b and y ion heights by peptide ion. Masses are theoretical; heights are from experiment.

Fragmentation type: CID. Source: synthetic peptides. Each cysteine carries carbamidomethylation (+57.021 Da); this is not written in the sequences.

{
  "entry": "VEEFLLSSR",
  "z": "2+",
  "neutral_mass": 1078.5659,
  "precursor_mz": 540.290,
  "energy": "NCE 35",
  "msms": {"175.119": [18, "y1+"], "229.118": [39, "b2+"], "231.637": [1, "y4++"], "262.151": [12, "y2+"], "288.179": [5, "y5++"], "349.183": [63, "y3+"], "358.161": [16, "b3+"], "361.713": [1, "y6++"], "426.235": [5, "y7++"], "462.267": [62, "y4+"], "490.756": [6, "y8++"], "505.229": [16, "b4+"], "575.351": [31, "y5+"], "618.313": [30, "b5+"], "722.420": [43, "y6+"], "731.397": [44, "b6+"], "818.429": [7, "b7+"], "851.462": [100, "y7+"], "905.461": [2, "b8+"], "980.505": [5, "y8+"]}
}

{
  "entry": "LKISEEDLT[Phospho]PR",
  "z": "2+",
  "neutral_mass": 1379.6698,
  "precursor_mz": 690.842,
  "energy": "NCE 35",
  "msms": {"242.186": [17, "b2+"], "272.172": [100, "y2+"], "355.270": [25, "b3+"], "405.673": [1, "y6++"], "442.302": [4, "b4+"], "453.186": [15, "y3+"], "470.195": [1, "y7++"], "555.260": [3, "b9++"], "566.270": [16, "y4+"], "570.253": [3, "y9++"], "571.345": [13, "b5+"], "603.786": [2, "b10++"], "634.300": [17, "y10++"], "681.297": [76, "y5+"], "700.388": [3, "b6+"], "810.339": [15, "y6+"], "815.415": [20, "b7+"], "928.499": [29, "b8+"], "939.382": [6, "y7+"], "1026.414": [36, "y8+"], "1109.513": [15, "b9+"], "1139.498": [46, "y9+"]}
}

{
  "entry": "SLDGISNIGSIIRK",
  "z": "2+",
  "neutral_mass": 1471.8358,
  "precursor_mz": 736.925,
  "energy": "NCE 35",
  "msms": {"303.214": [8, "y2+"], "316.150": [4, "b3+"], "373.172": [9, "b4+"], "416.298": [9, "y3+"], "450.785": [2, "y8++"], "486.256": [7, "b5+"], "494.301": [12, "y9++"], "529.382": [8, "y4+"], "550.843": [5, "y10++"], "573.288": [3, "b6+"], "579.354": [71, "y11++"], "616.414": [15, "y5+"], "636.867": [34, "y12++"], "663.872": [2, "b13++"], "673.436": [89, "y6+"], "687.331": [4, "b7+"], "693.409": [6, "y13++"], "786.520": [21, "y7+"], "800.415": [12, "b8+"], "857.436": [2, "b9+"], "900.562": [25, "y8+"], "944.468": [5, "b10+"], "987.595": [100, "y9+"], "1057.552": [2, "b11+"], "1100.679": [5, "y10+"], "1157.700": [7, "y11+"], "1170.636": [2, "b12+"], "1272.727": [10, "y12+"], "1326.738": [5, "b13+"]}
}

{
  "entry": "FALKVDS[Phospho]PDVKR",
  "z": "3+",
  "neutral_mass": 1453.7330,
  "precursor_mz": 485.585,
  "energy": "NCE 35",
  "msms": {"175.119": [16, "y1+"], "201.645": [47, "y3++"], "219.113": [21, "b2+"], "230.650": [6, "b4++"], "259.158": [3, "y4++"], "280.184": [1, "b5++"], "303.214": [10, "y2+"], "307.685": [100, "y5++"], "332.197": [7, "b3+"], "337.697": [1, "b6++"], "391.184": [56, "y6++"], "402.282": [19, "y3+"], "421.196": [7, "b7++"], "448.697": [9, "y7++"], "460.292": [7, "b4+"], "469.723": [13, "b8++"], "498.232": [7, "y8++"], "517.309": [12, "y4+"], "527.236": [7, "b9++"], "559.360": [4, "b5+"], "562.279": [16, "y9++"], "576.770": [1, "b10++"], "614.362": [9, "y5+"], "618.821": [66, "y10++"], "654.340": [22, "y11++"], "674.387": [10, "b6+"], "781.360": [4, "y6+"], "841.386": [4, "b7+"], "1053.465": [1, "b9+"]}
}

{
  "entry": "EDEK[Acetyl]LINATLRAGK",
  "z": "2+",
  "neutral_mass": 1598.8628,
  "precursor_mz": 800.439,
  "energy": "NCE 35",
  "msms": {"275.171": [6, "y3+"], "374.119": [1, "b3+"], "415.746": [4, "y8++"], "431.272": [16, "y4+"], "442.722": [2, "b7++"], "472.288": [1, "y9++"], "528.764": [3, "b9++"], "544.357": [23, "y5+"], "585.306": [1, "b10++"], "613.883": [28, "y11++"], "645.404": [26, "y6+"], "657.309": [21, "b5+"], "663.357": [3, "b11++"], "678.404": [65, "y12++"], "698.875": [6, "b12++"], "716.441": [27, "y7+"], "727.386": [5, "b13++"], "735.917": [24, "y13++"], "770.393": [17, "b6+"], "830.484": [100, "y8+"], "884.436": [2, "b7+"], "943.568": [78, "y9+"], "955.473": [8, "b8+"], "1056.521": [40, "b9+"], "1169.605": [3, "b10+"], "1226.758": [3, "y11+"], "1325.706": [11, "b11+"], "1355.801": [1, "y12+"], "1396.743": [8, "b12+"], "1453.765": [10, "b13+"]}
}

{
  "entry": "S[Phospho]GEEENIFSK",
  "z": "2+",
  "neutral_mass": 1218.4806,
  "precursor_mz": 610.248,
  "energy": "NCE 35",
  "msms": {"225.027": [8, "b2+"], "234.145": [25, "y2+"], "354.070": [29, "b3+"], "369.195": [4, "y6++"], "381.213": [100, "y3+"], "433.716": [1, "y7++"], "483.112": [10, "b4+"], "494.297": [17, "y4+"], "498.238": [3, "y8++"], "526.748": [3, "y9++"], "726.198": [10, "b6+"], "737.383": [32, "y6+"], "839.282": [50, "b7+"], "866.425": [63, "y7+"], "986.350": [16, "b8+"], "995.468": [1, "y8+"], "1073.382": [7, "b9+"]}
}

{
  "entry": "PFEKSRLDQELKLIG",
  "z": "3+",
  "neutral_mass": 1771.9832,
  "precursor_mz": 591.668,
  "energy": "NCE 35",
  "msms": {"189.123": [5, "y2+"], "245.128": [9, "b2+"], "302.207": [1, "y3+"], "373.203": [1, "b6++"], "374.171": [9, "b3+"], "429.745": [3, "b7++"], "430.302": [4, "y4+"], "487.259": [57, "b8++"], "502.266": [8, "b4+"], "514.803": [4, "y9++"], "543.386": [13, "y5+"], "551.288": [9, "b9++"], "615.809": [9, "b10++"], "636.370": [15, "y11++"], "672.429": [63, "y6+"], "700.417": [20, "y12++"], "736.399": [96, "b12++"], "745.399": [9, "b6+"], "764.938": [64, "y13++"], "792.941": [100, "b13++"], "800.488": [19, "y7+"], "838.473": [28, "y14++"], "849.483": [5, "b14++"], "858.483": [5, "b7+"], "973.510": [4, "b8+"], "1101.569": [3, "b9+"], "1230.611": [1, "b10+"], "1343.695": [1, "b11+"]}
}

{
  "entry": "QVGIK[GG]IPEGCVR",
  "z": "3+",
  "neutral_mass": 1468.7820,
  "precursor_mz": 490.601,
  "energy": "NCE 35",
  "msms": {"228.134": [2, "b2+"], "359.171": [100, "y6++"], "377.235": [4, "b6++"], "398.240": [2, "b4+"], "415.713": [8, "y7++"], "536.782": [10, "y8++"], "620.282": [4, "y5+"], "621.835": [13, "y10++"], "717.335": [39, "y6+"], "753.462": [5, "b6+"]}
}

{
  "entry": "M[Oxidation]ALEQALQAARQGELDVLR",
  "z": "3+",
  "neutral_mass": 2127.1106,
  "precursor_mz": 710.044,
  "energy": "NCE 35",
  "msms": {"219.080": [6, "b2+"], "332.164": [14, "b3+"], "387.271": [5, "y3+"], "461.206": [6, "b4+"], "502.298": [4, "y4+"], "543.307": [16, "y9++"], "578.825": [14, "y10++"], "589.265": [4, "b5+"], "600.314": [6, "b11++"], "614.344": [17, "y11++"], "615.382": [14, "y5+"], "660.302": [6, "b6+"], "664.343": [10, "b12++"], "678.373": [11, "y12++"], "692.854": [10, "b13++"], "734.915": [24, "y13++"], "744.425": [5, "y6+"], "757.375": [6, "b14++"], "770.434": [28, "y14++"], "773.386": [4, "b7+"], "801.446": [7, "y7+"], "813.917": [3, "b15++"], "834.463": [48, "y15++"], "871.431": [2, "b16++"], "898.984": [100, "y16++"], "901.445": [5, "b8+"], "920.965": [2, "b17++"], "929.505": [6, "y8+"], "955.526": [69, "y17++"], "972.482": [3, "b9+"], "977.507": [2, "b18++"], "991.045": [8, "y18++"], "1043.519": [3, "b10+"]}
}

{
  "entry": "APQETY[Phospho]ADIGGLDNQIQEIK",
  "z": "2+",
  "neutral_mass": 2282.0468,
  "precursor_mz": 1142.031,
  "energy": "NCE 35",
  "msms": {"389.239": [4, "y3+"], "426.198": [5, "b4+"], "517.298": [10, "y4+"], "527.246": [5, "b5+"], "607.822": [2, "y11++"], "630.382": [6, "y5+"], "664.364": [5, "y12++"], "758.441": [3, "y6+"], "770.276": [12, "b6+"], "841.313": [18, "b7+"], "872.484": [31, "y7+"], "878.911": [5, "y15++"], "929.435": [2, "y16++"], "956.340": [37, "b8+"], "987.511": [37, "y8+"], "993.956": [7, "y17++"], "1057.986": [18, "y18++"], "1069.424": [83, "b9+"], "1100.595": [74, "y9+"], "1106.512": [32, "y19++"], "1126.445": [13, "b10+"], "1157.616": [17, "y10+"], "1183.467": [7, "b11+"], "1214.638": [100, "y11+"], "1296.551": [12, "b12+"], "1327.722": [50, "y12+"], "1411.578": [19, "b13+"], "1442.749": [25, "y13+"], "1513.786": [25, "y14+"], "1525.621": [4, "b14+"], "1653.679": [7, "b15+"], "1756.815": [6, "y15+"], "1766.763": [14, "b16+"], "1857.863": [5, "y16+"], "1894.822": [5, "b17+"]}
}

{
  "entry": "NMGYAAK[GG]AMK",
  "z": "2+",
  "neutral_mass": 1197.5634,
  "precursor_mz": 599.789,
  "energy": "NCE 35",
  "msms": {"246.091": [43, "b2+"], "278.153": [9, "y2+"], "303.112": [28, "b3+"], "331.686": [2, "y5++"], "349.190": [16, "y3+"], "425.697": [6, "b7++"], "448.737": [3, "y7++"], "461.216": [2, "b8++"], "466.175": [12, "b4+"], "477.247": [17, "y8++"], "526.736": [3, "b9++"], "537.213": [16, "b5+"], "542.768": [76, "y9++"], "591.328": [91, "y4+"], "608.250": [1, "b6+"], "662.365": [37, "y5+"], "733.403": [72, "y6+"], "850.388": [17, "b7+"], "896.466": [33, "y7+"], "921.425": [7, "b8+"], "953.487": [100, "y8+"], "1052.465": [16, "b9+"], "1084.528": [2, "y9+"]}
}